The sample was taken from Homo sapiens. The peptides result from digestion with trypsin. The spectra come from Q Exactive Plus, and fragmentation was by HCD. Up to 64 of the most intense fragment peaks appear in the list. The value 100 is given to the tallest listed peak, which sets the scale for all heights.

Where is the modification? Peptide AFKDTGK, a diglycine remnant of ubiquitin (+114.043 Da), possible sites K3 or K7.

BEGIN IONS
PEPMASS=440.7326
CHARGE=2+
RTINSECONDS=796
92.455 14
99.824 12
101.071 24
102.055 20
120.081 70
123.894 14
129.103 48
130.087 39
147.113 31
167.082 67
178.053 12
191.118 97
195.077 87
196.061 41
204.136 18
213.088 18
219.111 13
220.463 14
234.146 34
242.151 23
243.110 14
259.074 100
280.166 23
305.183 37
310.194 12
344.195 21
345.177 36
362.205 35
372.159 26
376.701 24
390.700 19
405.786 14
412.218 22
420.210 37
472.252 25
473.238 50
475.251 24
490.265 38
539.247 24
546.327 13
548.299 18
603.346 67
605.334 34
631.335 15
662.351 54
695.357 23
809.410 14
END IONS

Judged by y(1) at 147.113, y(3) at 305.183 and y(4) at 420.210, the fit is to K3 and not to K7. The modification is located at K3, i.e. AFK(+114.04)DTGK.

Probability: 99%
Annotated peaks:
* 120.08 = Imm-F
* 129.10 = y(1)-H2O
* 130.09 = y(1)-NH3
* 147.11 = y(1)
* 191.12 = a(2)
* 204.14 = y(2)
* 219.11 = b(2)
* 305.18 = y(3)
* 420.21 = y(4)
* 662.35 = y(5)
* 809.41 = y(6)